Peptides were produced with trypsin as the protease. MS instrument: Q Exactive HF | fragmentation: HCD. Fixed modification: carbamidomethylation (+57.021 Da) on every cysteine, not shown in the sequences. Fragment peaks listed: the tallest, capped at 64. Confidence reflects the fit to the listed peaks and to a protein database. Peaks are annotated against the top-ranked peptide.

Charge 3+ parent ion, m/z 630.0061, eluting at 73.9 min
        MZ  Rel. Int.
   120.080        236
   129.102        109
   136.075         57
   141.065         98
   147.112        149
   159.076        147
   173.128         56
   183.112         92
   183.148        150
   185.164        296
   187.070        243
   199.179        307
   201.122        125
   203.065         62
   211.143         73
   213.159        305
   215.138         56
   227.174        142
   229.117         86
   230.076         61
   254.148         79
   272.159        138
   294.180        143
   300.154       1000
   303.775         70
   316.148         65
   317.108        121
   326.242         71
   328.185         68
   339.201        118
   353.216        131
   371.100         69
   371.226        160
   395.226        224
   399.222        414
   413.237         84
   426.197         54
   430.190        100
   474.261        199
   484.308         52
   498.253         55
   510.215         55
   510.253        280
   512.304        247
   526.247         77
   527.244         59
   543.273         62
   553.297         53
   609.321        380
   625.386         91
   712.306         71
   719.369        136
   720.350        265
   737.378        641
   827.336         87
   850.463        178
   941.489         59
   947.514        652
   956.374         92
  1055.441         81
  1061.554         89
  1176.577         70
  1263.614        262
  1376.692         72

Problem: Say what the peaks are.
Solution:
y1 +K: 147.11
y2 +F: 294.18
y3 +T: 395.23
y4 +D: 510.25
y5 +V: 609.32
y6 +Q: 737.38
y7 +L: 850.46
y8 +P: 947.51
y8++: 474.26
y9 +N: 1061.55
y10 +D: 1176.58
y11 +S: 1263.61
y12 +L: 1376.69
b2 +AD: 187.07
b3 +L: 300.15
b4 +V: 399.22
b5 +I: 512.30
b6 +L: 625.39
b9 +SDN: 941.49
y1-H2O: 129.10
y6-H2O: 719.37
y6-NH3: 720.35
a2: 159.08
a3: 272.16
a4: 371.23
a5: 484.31
internal LS-CO: 173.13
internal LS-H2O: 183.11
internal PL-CO: 183.15
internal LV-CO: 185.16
internal IL-CO: 199.18
internal LS: 201.12
internal SD: 203.07
internal PL: 211.14
internal LV: 213.16
internal IL: 227.17
internal DL: 229.12
internal DN: 230.08
internal LSD: 316.15
internal SDN: 317.11
internal LVI: 326.24
internal DLV: 328.19
internal PLQ: 339.20
internal LSDN: 430.19
internal PLQVD: 553.30
imm(F): 120.08

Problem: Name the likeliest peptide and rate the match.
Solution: ADLVILSDNPLQVDTFK [0.99]

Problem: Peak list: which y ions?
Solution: y1, y2, y3, y4, y5, y6, y7, y8, y9, y10, y11 and y12.

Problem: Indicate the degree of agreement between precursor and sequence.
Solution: Since the calculated m/z is 630.0069, the error works out to -1.3 ppm.

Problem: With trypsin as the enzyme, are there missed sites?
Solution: There are none.